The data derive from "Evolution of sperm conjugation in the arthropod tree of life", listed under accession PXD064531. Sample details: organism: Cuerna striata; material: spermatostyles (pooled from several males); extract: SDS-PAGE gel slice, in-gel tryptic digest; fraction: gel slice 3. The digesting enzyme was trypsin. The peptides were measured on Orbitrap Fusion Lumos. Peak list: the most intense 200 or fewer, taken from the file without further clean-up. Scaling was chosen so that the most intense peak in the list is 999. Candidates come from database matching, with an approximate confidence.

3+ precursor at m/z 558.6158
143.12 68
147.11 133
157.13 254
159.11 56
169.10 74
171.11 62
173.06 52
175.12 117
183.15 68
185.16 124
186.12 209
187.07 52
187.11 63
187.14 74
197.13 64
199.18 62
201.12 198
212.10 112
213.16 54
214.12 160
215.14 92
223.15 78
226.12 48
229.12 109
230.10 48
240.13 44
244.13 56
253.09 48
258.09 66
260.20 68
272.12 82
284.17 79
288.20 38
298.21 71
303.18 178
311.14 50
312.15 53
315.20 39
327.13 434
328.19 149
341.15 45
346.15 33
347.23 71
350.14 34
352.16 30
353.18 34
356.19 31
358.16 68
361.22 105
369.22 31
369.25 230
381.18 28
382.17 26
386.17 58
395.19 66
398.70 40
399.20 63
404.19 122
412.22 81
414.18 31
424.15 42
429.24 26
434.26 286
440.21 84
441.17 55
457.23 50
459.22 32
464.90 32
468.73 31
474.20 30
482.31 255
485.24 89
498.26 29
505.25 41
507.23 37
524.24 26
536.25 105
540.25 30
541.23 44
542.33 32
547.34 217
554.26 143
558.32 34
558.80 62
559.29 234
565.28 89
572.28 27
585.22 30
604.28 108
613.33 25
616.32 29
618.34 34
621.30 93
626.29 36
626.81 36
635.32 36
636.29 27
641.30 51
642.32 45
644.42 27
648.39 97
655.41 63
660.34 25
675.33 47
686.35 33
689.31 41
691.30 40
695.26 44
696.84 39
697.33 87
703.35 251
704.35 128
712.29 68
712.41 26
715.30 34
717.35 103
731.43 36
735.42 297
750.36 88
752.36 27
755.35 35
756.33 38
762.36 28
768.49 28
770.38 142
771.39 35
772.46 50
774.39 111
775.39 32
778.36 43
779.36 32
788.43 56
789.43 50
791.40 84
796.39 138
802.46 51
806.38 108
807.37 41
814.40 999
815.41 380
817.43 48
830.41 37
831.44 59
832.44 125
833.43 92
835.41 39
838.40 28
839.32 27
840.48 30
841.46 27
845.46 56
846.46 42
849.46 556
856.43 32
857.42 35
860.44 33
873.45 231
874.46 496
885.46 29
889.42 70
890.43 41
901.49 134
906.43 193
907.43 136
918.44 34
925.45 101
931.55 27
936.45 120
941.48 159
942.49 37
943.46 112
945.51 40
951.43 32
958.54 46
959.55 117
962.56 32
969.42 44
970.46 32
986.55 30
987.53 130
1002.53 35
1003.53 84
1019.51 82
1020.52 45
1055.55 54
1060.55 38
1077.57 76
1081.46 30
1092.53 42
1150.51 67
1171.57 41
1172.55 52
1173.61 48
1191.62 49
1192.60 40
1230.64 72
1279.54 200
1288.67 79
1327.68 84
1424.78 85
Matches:
  GDVNPNDINSTISSIK | very strong, 99%
Mods: none | Molecular formula: C69H116N20O28 | Calculated mass: 1672.8268 Da | Precursor mass error: -0.7 ppm | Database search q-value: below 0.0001
Interpreted peaks:
| m/z | ion |
|---|---|
| 849.46 | y8 |
| 735.42 | y7 |
| 434.26 | y4 |
| 547.34 | y5 |
| 147.11 | y1 |
| 832.44 | y8-NH3 |
| 648.39 | y6 |
| 272.12 | b3 |
| 1288.67 | y12 |
| 1077.57 | y10 |
| 347.23 | y3 |
| 712.29 | b7 |
| 260.20 | y2 |
| 831.44 | y8-H2O |
| 386.17 | b4 |
| 244.13 | a3 |
| 173.06 | b2 |
| 1191.62 | y11 |
| 1173.61 | y11-H2O |
| 695.26 | b7-NH3 |
| 807.37 | b8-H2O |
| 1060.55 | y10-NH3 |
| 962.56 | y9 |